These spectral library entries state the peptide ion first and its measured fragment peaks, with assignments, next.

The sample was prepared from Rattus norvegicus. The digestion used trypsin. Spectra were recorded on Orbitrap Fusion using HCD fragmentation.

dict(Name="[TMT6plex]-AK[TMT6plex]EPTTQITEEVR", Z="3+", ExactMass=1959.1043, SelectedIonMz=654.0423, ions=[(158.092, 18, "y1-NH3+"), (175.119, 65, "y1+"), (230.170, 93, "intact tag"), (248.181, 13), (257.161, 14, "y2-NH3+"), (274.187, 98, "y2+"), (301.208, 17, "b1+"), (315.739, 16), (329.736, 13, "b2++"), (376.276, 15), (380.261, 58), (394.258, 67, "b3++"), (403.230, 21, "y3+"), (479.311, 28), (493.308, 32, "b5++"), (529.835, 13), (534.827, 20, "b6-H2O++"), (543.833, 31, "b6++"), (552.346, 22), (593.864, 47), (598.857, 18, "b7-H2O++"), (607.862, 100, "b7++"), (622.348, 14), (630.381, 13), (633.321, 27, "y5+"), (664.404, 40, "b8++"), (705.922, 25, "b9-H2O++"), (714.928, 20, "b9++"), (746.405, 23, "y6+"), (779.449, 14, "b10++"), (830.460, 12, "y12++"), (843.970, 16, "b11++"), (865.978, 15), (874.463, 17, "y7+"), (901.499, 38), (901.997, 57), (903.501, 47), (975.511, 24, "y8+"), (1173.610, 71, "y10+"), (1302.653, 12, "y11+")])
Match probability: 0.99

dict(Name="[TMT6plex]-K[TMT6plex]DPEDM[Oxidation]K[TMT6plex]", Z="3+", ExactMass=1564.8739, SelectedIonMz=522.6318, ions=[(230.170, 15, "intact tag"), (260.204, 2), (273.212, 3), (280.220, 5), (294.218, 3, "b1++"), (301.244, 3), (315.739, 22), (337.734, 2), (351.231, 6), (351.732, 100, "b2++"), (376.277, 5, "y1+"), (450.782, 6), (459.314, 15, "y2-CH4SO+"), (464.780, 4, "b4++"), (473.293, 2), (477.293, 2), (486.301, 3), (500.966, 3), (501.300, 39, "prec-CH4SO+++"), (508.296, 11), (517.625, 2), (544.332, 9), (545.328, 5), (547.340, 7), (572.819, 3), (574.341, 5, "y3-CH4SO+"), (594.320, 4), (636.865, 3), (663.874, 2), (672.385, 15), (674.387, 12), (702.457, 6, "b2+"), (800.436, 34, "y5-CH4SO+"), (864.435, 2, "y5+"), (885.455, 2), (915.463, 2, "y6-CH4SO+"), (1185.634, 4), (1187.626, 2), (1191.652, 3), (1193.646, 2)])
Match probability: 0.95

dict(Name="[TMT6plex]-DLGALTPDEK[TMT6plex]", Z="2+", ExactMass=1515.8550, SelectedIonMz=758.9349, ions=[(120.081, 61), (155.081, 17), (159.091, 34), (185.165, 24), (199.108, 12, "internal TP"), (211.144, 11), (212.103, 23), (226.118, 15), (230.170, 100, "intact tag"), (234.145, 16), (273.212, 16), (345.197, 59, "b1+"), (354.716, 18), (357.141, 19), (358.229, 12), (359.213, 13), (376.276, 73, "y1+"), (429.266, 12), (430.287, 15, "a2+"), (440.177, 16), (458.281, 20, "b2+"), (472.297, 12), (475.344, 16), (488.256, 13), (489.360, 12), (505.318, 52, "y2+"), (515.303, 43, "b3+"), (516.299, 14), (558.345, 24, "a4+"), (571.365, 21), (586.340, 61, "b4+"), (619.296, 15), (671.428, 14, "a5+"), (699.423, 37, "b5+"), (717.398, 56, "y4+"), (774.362, 18), (782.461, 12, "b6-H2O+"), (800.471, 20, "b6+"), (818.446, 16, "y5+"), (1012.550, 14, "b8+")])
Match probability: 0.99

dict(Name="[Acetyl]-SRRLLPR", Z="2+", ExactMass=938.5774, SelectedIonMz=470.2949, ions=[(120.081, 8), (140.082, 9), (158.092, 11, "y1-NH3+"), (173.128, 4), (175.119, 26, "y1+"), (183.149, 5), (212.139, 9), (230.170, 14), (255.145, 55, "y2-NH3+"), (272.172, 17, "y2+"), (273.212, 9), (286.151, 4, "b2+"), (287.192, 5), (303.178, 4), (345.197, 52), (388.240, 14), (416.235, 45), (430.287, 14), (431.236, 12), (458.281, 80), (465.282, 5), (482.308, 23), (511.345, 7), (513.287, 5), (530.305, 11), (535.308, 21), (555.334, 34, "b4+"), (563.303, 38), (578.366, 4), (595.392, 100), (631.352, 11), (640.423, 26, "a5+"), (648.392, 5), (668.418, 46, "b5+"), (676.387, 6), (696.378, 4), (710.419, 6), (732.399, 11), (781.456, 19), (784.466, 13)])
Match probability: 0.90
Other possibilities: [Acetyl]-SRRIIPR (prob. 0.10)